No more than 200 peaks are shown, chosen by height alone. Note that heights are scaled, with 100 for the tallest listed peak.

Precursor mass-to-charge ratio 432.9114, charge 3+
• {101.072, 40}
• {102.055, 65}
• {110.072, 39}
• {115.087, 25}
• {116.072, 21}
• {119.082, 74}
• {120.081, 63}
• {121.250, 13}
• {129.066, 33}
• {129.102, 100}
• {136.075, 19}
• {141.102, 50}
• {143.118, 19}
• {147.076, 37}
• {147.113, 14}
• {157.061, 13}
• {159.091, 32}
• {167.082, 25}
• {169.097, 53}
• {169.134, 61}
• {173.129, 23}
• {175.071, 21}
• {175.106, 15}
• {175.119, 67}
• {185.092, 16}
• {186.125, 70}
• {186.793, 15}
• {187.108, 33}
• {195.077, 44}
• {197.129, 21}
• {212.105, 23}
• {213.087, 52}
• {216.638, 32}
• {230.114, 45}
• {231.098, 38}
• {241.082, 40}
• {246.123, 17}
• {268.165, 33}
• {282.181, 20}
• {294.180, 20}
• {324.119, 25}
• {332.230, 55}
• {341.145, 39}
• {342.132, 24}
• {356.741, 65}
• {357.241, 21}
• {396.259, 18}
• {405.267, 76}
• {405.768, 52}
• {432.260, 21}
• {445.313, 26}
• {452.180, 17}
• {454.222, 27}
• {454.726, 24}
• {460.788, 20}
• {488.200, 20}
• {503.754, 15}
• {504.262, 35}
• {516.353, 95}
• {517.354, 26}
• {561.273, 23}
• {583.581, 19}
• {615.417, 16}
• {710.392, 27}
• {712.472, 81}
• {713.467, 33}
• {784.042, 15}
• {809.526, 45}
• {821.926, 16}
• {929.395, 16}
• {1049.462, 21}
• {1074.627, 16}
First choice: EETQPPVALK(cam)K
ID confidence: favoured
Runners-up: EETQPPVALKK(cam) [outside chance]
The site of the modification is ambiguous.
Protein: SERPINE1 mRNA-binding protein 1 (SERBP1, Q8NC51)
Observed mass: 1295.712 Da
Fragment annotation (first sequence):
101.072  imm Q
102.055  a1
129.102  y1-H2O
147.113  y1
231.098  a2
241.082  b2-H2O
268.165  internal PVA
294.180  internal PPV
332.230  y2
342.132  b3-H2O
356.741  y6++
357.241  y6++ isotope
405.267  y7++
405.768  y7++ isotope
445.313  y3
460.788  y8-NH3++
488.200  b4
516.353  y4
517.354  y4 isotope
615.417  y5
712.472  y6
809.526  y7

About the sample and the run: Organisms in this study: Escherichia coli and Homo sapiens. The study presents Orthogonal Organic Phase Separation (OOPS), a method that enriches RNA-binding proteins from the interface of an acid guanidinium-phenol-chloroform extraction, for proteomics. It is applied to human cell lines and E. coli, including UV-crosslinked versus non-crosslinked samples and a cell-cycle arrest model. Recorded for this sample: strain: HEK-293; material: cells; method: Q Exactive, data-dependent HCD, unlabeled. Protease: trypsin. The fragments were produced by HCD.